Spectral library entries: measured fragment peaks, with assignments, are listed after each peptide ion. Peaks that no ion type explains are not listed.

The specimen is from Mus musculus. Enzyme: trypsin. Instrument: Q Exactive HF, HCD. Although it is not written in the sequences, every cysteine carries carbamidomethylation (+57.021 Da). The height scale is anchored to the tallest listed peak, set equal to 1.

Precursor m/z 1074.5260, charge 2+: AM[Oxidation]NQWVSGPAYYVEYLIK
<pre>
{"mz": 147.11, "i": 0.09} "y1"
{"mz": 159.09, "i": 0.07} "W immonium"
{"mz": 219.08, "i": 0.42} "b2"
{"mz": 243.11, "i": 0.30} "internal-NQ"
{"mz": 260.20, "i": 0.12} "y2"
{"mz": 262.09, "i": 0.06} "internal-M[Oxidation]N"
{"mz": 269.12, "i": 0.06} "b3-CH4SO"
{"mz": 286.15, "i": 0.04} "internal-WV"
{"mz": 333.12, "i": 0.18} "b3"
{"mz": 373.28, "i": 0.09} "y3"
{"mz": 390.14, "i": 0.10} "internal-M[Oxidation]NQ"
{"mz": 392.18, "i": 0.05} "internal-YVE"
{"mz": 397.18, "i": 0.11} "b4-CH4SO"
{"mz": 429.19, "i": 0.17} "internal-NQW"
{"mz": 444.15, "i": 0.09} "b4-NH3"
{"mz": 461.18, "i": 0.43} "b4"
{"mz": 536.34, "i": 0.21} "y4"
{"mz": 583.26, "i": 0.14} "b5-CH4SO"
{"mz": 594.29, "i": 0.05} "internal-PAYYV"
{"mz": 619.26, "i": 0.16} "a5"
{"mz": 630.23, "i": 0.12} "b5-NH3"
{"mz": 647.26, "i": 0.32} "b5"
{"mz": 682.33, "i": 0.12} "b6-CH4SO"
{"mz": 723.33, "i": 0.07} "internal-PAYYVE"
{"mz": 729.30, "i": 0.10} "b6-NH3"
{"mz": 746.33, "i": 0.14} "b6"
{"mz": 764.46, "i": 0.14} "y6"
{"mz": 927.52, "i": 0.16} "y7"
{"mz": 1090.58, "i": 0.10} "y8"
{"mz": 1258.67, "i": 0.27} "y10"
{"mz": 1315.69, "i": 0.43} "y11"
{"mz": 1402.73, "i": 1.00} "y12"
{"mz": 1501.79, "i": 0.50} "y13"
{"mz": 1687.89, "i": 0.26} "y14"
</pre>
ID confidence: 0.99

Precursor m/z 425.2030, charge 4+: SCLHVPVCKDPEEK
<pre>
{"mz": 147.11, "i": 0.22} "y1"
{"mz": 169.13, "i": 0.46} "internal-VP-CO"
{"mz": 197.13, "i": 0.17} "internal-VP"
{"mz": 199.11, "i": 0.09} "internal-PE-CO"
{"mz": 209.14, "i": 0.17} "internal-HV-CO"
{"mz": 220.07, "i": 0.07} "a2"
{"mz": 223.15, "i": 0.10} "internal-LH-CO"
{"mz": 227.10, "i": 0.11} "internal-PE"
{"mz": 237.13, "i": 0.12} "internal-HV"
{"mz": 248.07, "i": 0.20} "b2"
{"mz": 249.61, "i": 0.17} "b4^2"
{"mz": 251.15, "i": 0.25} "internal-LH"
{"mz": 251.63, "i": 0.15} "y4^2"
{"mz": 258.14, "i": 0.23} "y2-H2O"
{"mz": 276.16, "i": 0.28} "y2"
{"mz": 289.13, "i": 0.14} "internal-CK"
{"mz": 350.22, "i": 0.14} "internal-LHV"
{"mz": 356.15, "i": 0.14} "internal-PEE"
{"mz": 357.16, "i": 0.13} "internal-PVC"
{"mz": 361.15, "i": 0.07} "b3"
{"mz": 367.85, "i": 0.18} "y9^3"
{"mz": 387.19, "i": 0.10} "y3-H2O"
{"mz": 404.16, "i": 0.18} "internal-CKD"
{"mz": 405.20, "i": 0.05} "y3"
{"mz": 411.18, "i": 0.15} "internal-CLH"
{"mz": 446.55, "i": 0.09} "y11^3"
{"mz": 453.20, "i": 0.21} "y7^2"
{"mz": 470.22, "i": 0.33} "a4"
{"mz": 484.25, "i": 0.12} "y12^3"
{"mz": 498.21, "i": 0.63} "b4"
{"mz": 502.25, "i": 1.00} "y4"
{"mz": 502.74, "i": 0.10} "y8^2"
{"mz": 510.25, "i": 0.10} "internal-CLHV"
{"mz": 551.27, "i": 0.26} "y9^2"
{"mz": 569.28, "i": 0.07} "a5"
{"mz": 597.28, "i": 0.13} "b5"
{"mz": 600.28, "i": 0.36} "internal-PVCKD"
{"mz": 617.28, "i": 0.16} "y5"
{"mz": 745.37, "i": 0.16} "y6"
{"mz": 905.40, "i": 0.31} "y7"
{"mz": 1004.48, "i": 0.08} "y8"
{"mz": 1101.53, "i": 0.06} "y9"
</pre>
ID confidence: 0.99

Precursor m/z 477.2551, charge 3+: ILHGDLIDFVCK
<pre>
{"mz": 147.11, "i": 0.16} "y1"
{"mz": 195.09, "i": 0.10} "internal-HG"
{"mz": 199.18, "i": 0.07} "a2"
{"mz": 219.15, "i": 0.07} "internal-FV-CO"
{"mz": 235.11, "i": 0.25} "internal-DF-CO"
{"mz": 247.14, "i": 0.06} "internal-FV"
{"mz": 260.11, "i": 0.14} "internal-VC"
{"mz": 263.10, "i": 0.25} "internal-DF"
{"mz": 289.13, "i": 0.10} "y2-H2O"
{"mz": 290.12, "i": 0.08} "y2-NH3"
{"mz": 307.14, "i": 0.91} "y2"
{"mz": 310.11, "i": 0.22} "internal-HGD"
{"mz": 362.17, "i": 0.13} "internal-DFV"
{"mz": 364.24, "i": 0.16} "b3"
{"mz": 406.21, "i": 0.47} "y3"
{"mz": 508.29, "i": 0.10} "a5"
{"mz": 518.27, "i": 0.07} "b5-H2O"
{"mz": 536.28, "i": 0.78} "b5"
{"mz": 553.28, "i": 0.30} "y4"
{"mz": 621.37, "i": 0.26} "a6"
{"mz": 631.36, "i": 0.08} "b6-H2O"
{"mz": 649.37, "i": 1.00} "b6"
{"mz": 668.31, "i": 0.77} "y5"
{"mz": 877.47, "i": 0.07} "b8"
</pre>
ID confidence: 0.99